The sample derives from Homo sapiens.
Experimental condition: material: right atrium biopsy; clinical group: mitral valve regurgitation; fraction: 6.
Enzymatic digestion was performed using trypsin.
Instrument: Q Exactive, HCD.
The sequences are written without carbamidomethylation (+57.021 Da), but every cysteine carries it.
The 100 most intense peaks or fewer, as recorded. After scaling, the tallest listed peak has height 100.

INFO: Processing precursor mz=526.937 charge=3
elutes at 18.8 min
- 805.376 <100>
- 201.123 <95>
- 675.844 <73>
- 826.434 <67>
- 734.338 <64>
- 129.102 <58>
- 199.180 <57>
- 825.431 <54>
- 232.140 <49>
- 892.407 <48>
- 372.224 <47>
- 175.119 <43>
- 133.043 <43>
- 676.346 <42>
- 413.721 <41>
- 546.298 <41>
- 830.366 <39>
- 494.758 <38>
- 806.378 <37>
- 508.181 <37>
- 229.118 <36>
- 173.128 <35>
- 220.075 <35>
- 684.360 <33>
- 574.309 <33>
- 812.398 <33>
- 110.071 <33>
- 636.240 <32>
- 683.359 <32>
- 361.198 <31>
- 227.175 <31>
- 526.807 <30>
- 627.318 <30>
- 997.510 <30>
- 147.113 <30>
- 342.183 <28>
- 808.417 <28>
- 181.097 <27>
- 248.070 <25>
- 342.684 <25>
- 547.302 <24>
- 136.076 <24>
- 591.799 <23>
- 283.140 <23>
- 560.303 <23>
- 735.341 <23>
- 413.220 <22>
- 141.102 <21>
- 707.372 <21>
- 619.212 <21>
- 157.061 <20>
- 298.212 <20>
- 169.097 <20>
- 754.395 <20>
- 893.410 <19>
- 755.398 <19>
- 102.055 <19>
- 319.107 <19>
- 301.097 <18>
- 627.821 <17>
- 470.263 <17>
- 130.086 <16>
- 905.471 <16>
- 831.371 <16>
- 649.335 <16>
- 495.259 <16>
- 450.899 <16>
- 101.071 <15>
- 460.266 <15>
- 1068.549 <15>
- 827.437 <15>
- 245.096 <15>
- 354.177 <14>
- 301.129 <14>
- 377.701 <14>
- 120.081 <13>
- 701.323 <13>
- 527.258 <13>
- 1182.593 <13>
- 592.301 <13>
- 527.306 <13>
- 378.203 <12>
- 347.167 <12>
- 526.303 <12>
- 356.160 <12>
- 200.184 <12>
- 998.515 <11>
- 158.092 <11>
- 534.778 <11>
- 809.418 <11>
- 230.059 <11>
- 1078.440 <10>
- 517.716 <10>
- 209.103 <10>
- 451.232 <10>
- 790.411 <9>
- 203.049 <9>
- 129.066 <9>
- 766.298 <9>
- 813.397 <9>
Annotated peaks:
- 147.113: y1
- 649.335: y5
- 812.398: y6
- 997.510: y8
- 1068.549: y9
- 534.778: y9++
- 1182.593: y10
- 591.799: y10++
- 627.318: y11++
- 675.844: y12++
- 450.899: y12+++
- 229.118: b2
- 129.102: y1-H2O
- 130.086: y1-NH3
- 201.123: a2
- 283.140: int. PAN
- 354.177: int. PANA
- 101.071: imm(Q)
- 102.055: imm(E)
- 133.043: imm(C(cam))
- 136.076: imm(Y)
- 451.232: y12+++ iso1
- 592.301: y10++ iso1
- 627.821: y11++ iso1
- 676.346: y12++ iso1
- 813.397: y6 iso1
- 998.515: y8 iso1
Proposed sequence: VEPANAGKYTCQIK (99%)
Elemental formula: C68H111N19O22S; Calculated monoisotopic mass: 1577.7872 Da; Backbone bonds with an ion: 8 of 13; Protein match: Titin (TTN, Q8WZ42); Residues: 8482-8495; Protein's organism: Homo sapiens; Neutral mass: 1577.789 Da; Order taken from the database: V1-E2, G7-K8, T10-I13